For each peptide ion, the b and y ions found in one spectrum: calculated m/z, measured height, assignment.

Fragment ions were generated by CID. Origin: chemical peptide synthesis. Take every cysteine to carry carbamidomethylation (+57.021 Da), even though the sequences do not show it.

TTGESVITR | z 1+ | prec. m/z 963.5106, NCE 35
389.251	4	y3
476.199	3	b5
488.319	5	y4
575.351	100	y5
688.351	5	b7
704.394	3	y6
761.415	7	y7
789.399	1	b8
862.463	4	y8

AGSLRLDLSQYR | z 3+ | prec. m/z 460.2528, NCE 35
175.119	2	y1
216.098	5	b3
233.624	7	y3++
277.140	38	y4++
299.687	5	b6++
329.182	5	b4
333.682	26	y5++
338.182	31	y2
357.201	14	b7++
391.196	14	y6++
413.743	40	b8++
466.241	45	y3
485.283	2	b5
521.288	19	b10++
525.788	31	y8++
553.273	79	y4
582.330	45	y9++
598.367	10	b6
602.820	5	b11++
625.846	100	y10++
654.357	50	y11++
666.357	19	y5
713.394	14	b7
781.384	2	y6
826.478	7	b8

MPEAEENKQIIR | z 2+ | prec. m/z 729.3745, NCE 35
229.101	2	b2
288.203	3	y2
358.143	13	b3
401.287	4	y3
429.180	4	b4
450.767	1	y7++
515.288	1	y8++
529.346	10	y4
550.807	18	y9++
558.223	7	b5
585.777	1	b10++
615.328	23	y10++
642.319	2	b11++
657.441	8	y5
663.854	100	y11++
687.265	7	b6
771.484	19	y6
801.308	2	b7
900.526	22	y7
929.403	4	b8
1029.569	20	y8
1100.606	21	y9
1229.648	10	y10
1326.701	5	y11

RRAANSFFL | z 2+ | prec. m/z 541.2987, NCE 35
279.170	40	y2
285.167	15	b5++
313.210	10	b2
328.683	20	b6++
402.217	70	b7++
463.248	5	y8++
475.751	100	b8++
513.271	20	y4
769.388	10	y7
803.427	10	b7
925.489	10	y8